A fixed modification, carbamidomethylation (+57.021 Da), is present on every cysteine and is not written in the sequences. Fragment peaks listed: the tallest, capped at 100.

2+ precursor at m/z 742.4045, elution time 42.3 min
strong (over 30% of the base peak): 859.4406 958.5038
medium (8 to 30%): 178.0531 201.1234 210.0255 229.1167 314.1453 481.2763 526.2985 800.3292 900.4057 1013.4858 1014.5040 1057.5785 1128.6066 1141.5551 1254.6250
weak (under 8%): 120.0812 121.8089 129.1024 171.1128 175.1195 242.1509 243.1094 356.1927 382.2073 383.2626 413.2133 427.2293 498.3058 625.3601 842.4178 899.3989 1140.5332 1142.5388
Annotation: 175.12 = y1, 859.44 = y8, 958.50 = y9, 1057.58 = y10, 1128.61 = y11, 171.11 = b2, 356.19 = b4, 427.23 = b5, 526.30 = b6, 625.36 = b7, 842.42 = y8-NH3, 498.31 = a6, 243.11 = internal GGQ, 314.15 = internal GGQA
Top candidate: LGGQAVVPGVSGTWR (prob. 90%)
Modifications: none | Explained intensity: 56% | Protein's organism: Amycolatopsis mediterranei | Measured neutral mass: 1482.794 Da | Residues the ladder does not order: L1-G2, G3-Q4, P8-W14

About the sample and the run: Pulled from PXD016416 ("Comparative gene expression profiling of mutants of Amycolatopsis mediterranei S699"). The sample was prepared from Amycolatopsis mediterranei S699. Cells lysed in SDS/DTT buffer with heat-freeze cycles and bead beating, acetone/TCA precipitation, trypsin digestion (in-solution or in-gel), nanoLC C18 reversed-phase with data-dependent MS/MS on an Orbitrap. Sample conditions: material: cells. Protease: trypsin. Measurements were performed with Q Exactive as the instrument.